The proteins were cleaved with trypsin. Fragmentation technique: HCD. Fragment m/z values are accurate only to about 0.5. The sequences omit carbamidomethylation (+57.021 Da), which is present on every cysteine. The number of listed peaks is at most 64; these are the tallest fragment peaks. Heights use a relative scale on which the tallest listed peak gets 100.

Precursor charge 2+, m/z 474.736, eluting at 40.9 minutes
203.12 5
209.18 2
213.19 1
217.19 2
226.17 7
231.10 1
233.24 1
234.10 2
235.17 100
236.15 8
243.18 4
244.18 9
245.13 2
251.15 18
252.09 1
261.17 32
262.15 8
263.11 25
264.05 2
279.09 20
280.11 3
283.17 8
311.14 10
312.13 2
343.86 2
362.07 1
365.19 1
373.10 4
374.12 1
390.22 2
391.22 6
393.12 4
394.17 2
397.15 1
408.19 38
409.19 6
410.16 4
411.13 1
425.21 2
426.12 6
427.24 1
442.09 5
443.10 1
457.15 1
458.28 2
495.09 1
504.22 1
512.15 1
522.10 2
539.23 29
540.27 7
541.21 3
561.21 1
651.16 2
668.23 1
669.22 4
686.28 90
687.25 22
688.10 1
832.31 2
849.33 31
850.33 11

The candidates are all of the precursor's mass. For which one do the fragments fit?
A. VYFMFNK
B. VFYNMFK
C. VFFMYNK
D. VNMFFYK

VYFMFNK, choice A. Matched b and y ions stand at 11 for A, 4 for B, 5 for C and 3 for D.

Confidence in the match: near certain, 99%
Labelled peaks:
235.17: a2+
243.18: y2-H2O+
244.18: y2-NH3+
261.17: y2+
263.11: b2+
343.86: y5++
391.22: y3-NH3+
393.12: b3-NH3+
408.19: y3+
409.19: y3+ 13C
410.16: b3+
411.13: b3+ 13C
539.23: y4+
540.27: y4+ 13C
541.21: b4+
669.22: y5-NH3+
686.28: y5+
687.25: y5+ 13C
849.33: y6+
850.33: y6+ 13C